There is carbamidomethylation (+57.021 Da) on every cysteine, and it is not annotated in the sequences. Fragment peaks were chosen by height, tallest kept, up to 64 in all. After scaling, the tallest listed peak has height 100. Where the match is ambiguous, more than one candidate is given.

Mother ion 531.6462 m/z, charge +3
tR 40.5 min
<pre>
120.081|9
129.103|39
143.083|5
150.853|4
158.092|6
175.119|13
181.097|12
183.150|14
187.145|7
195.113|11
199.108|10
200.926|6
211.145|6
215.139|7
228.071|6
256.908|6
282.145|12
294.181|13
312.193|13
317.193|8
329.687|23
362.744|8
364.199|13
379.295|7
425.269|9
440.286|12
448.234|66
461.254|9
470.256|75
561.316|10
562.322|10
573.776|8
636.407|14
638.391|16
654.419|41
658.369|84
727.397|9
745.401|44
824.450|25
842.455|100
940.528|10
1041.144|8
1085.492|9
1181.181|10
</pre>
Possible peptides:
1. LTKPTLPPSPLMAAR	confident, 99%
Error: +3.0 ppm
Matched intensity: 80%
Bonds covered: 10 of 14
Protein: Rho GTPase-activating protein 8 (ARHGAP8, P85298)
Location: 447-461
Taxon: Homo sapiens
Observed mass: 1591.917 Da
Order not shown by the fragments: L1-T2, K3-P4, T5-L6
Assignments: 175.119 y1 +R, 317.193 y3 +AA, 448.234 y4 +M, 561.316 y5 +L, 658.369 y6 +P, 329.687 y6++, 745.401 y7 +S, 842.455 y8 +P, 470.256 y9++ +P, 215.139 b2 +LT, 440.286 b4 +KP, 654.419 b6 +TL, 158.092 y1-NH3, 727.397 y7-H2O, 364.199 y7-H2O++, 824.450 y8-H2O, 461.254 y9-H2O++, 636.407 b6-H2O, 187.145 a2, 143.083 int AA, 181.097 int PT-H2O, 183.150 int LP-CO, 195.113 int PP, 199.108 int PT, 211.145 int LP, 282.145 int PPS, 294.181 int PTL-H2O, 312.193 int PTL

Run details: This sample is of Homo sapiens origin. Fragmentation: HCD.